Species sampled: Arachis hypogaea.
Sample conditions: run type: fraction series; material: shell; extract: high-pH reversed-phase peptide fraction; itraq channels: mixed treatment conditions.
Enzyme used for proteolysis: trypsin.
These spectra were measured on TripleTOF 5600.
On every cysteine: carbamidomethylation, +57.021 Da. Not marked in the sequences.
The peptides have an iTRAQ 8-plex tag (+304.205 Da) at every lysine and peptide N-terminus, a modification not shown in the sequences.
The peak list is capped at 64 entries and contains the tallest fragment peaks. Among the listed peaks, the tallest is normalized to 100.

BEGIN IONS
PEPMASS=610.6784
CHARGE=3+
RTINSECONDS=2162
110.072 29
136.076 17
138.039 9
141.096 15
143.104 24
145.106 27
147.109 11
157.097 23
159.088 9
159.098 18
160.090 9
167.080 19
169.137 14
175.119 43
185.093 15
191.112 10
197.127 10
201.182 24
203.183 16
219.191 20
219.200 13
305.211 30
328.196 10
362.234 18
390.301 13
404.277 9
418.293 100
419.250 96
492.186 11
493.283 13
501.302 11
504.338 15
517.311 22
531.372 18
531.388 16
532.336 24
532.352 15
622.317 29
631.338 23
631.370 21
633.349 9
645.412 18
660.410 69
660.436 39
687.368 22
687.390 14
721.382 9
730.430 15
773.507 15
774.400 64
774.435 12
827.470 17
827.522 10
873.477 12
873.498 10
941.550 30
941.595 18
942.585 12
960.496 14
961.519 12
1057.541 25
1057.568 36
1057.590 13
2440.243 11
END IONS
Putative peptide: IIEIPSVSGENLVR - 99%
Elemental formula: C74[13C]7H140N21[15N]O25
Calculated mass: 1829.0565 Da
Mass error: -23.6 ppm
Explained intensity: 29%
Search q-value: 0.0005
Precursor neutral mass: 1829.013 Da
Fragment ions:
ion	m/z
y1	175.119
y6	687.368
y7	774.400
y8	873.477
y9	960.496
y10	1057.568
b1	418.293
b2	531.388
b3	660.436
b4	773.507
a1	390.301
intact tag	305.211